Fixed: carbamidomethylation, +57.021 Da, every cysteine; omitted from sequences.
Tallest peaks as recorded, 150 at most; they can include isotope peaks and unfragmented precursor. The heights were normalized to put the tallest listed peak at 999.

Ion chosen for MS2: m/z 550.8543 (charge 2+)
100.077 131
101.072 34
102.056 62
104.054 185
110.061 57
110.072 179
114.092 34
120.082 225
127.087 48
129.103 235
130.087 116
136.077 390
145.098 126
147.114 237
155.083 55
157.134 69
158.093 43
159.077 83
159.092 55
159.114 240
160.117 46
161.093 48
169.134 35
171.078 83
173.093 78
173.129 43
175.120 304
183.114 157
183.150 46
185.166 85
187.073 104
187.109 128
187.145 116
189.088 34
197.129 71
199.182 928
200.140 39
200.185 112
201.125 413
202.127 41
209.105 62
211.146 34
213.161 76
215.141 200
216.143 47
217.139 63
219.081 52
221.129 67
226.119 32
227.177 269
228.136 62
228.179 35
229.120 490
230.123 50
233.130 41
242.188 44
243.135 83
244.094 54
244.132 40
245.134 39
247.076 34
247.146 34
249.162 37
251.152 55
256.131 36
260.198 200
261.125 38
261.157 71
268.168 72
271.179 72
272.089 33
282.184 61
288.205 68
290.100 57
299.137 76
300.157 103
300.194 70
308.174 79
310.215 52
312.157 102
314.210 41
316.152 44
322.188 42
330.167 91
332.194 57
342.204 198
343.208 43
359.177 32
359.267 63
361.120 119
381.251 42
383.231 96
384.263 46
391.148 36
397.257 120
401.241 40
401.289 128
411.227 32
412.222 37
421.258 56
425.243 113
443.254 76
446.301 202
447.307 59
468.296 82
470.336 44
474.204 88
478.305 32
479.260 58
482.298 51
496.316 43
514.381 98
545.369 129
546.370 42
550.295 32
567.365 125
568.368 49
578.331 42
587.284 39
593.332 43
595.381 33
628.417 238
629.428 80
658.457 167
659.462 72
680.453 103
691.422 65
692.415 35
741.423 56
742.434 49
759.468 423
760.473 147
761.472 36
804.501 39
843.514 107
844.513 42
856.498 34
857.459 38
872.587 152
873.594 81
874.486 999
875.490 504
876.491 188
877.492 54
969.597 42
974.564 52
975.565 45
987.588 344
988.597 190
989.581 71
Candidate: IDLTLVSVLK
Posterior probability: 99%
Molecular formula: C51H93N11O15; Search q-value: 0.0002; Organism: Candida albicans; Stretches of unproven order: I1-D2
Annotated peaks:
129.103 y1-H2O
130.087 y1-NH3
147.114 y1
201.125 a2
202.127 a2 M+1
229.120 b2
230.123 b2 M+1
242.188 y2-H2O
260.198 y2
282.184 int LVS-H2O
300.194 int LVS
312.157 int DLT-H2O
314.210 a3
330.167 int DLT
342.204 b3
343.208 b3 M+1
359.267 y3
401.241 int TLVS
425.243 b4-H2O
443.254 b4
446.301 y4
447.307 y4 M+1
545.369 y5
546.370 y5 M+1
658.457 y6
659.462 y6 M+1
872.587 y8
873.594 y8 M+1
969.597 y9-H2O

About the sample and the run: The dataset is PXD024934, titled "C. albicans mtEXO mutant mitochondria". The biological source of the sample is Candida albicans. Sample details: material: isolated mitochondria; extract: FASP trypsin digest. Cleavage enzyme: trypsin. Precursors were fragmented using HCD; instrument: LTQ Orbitrap Elite.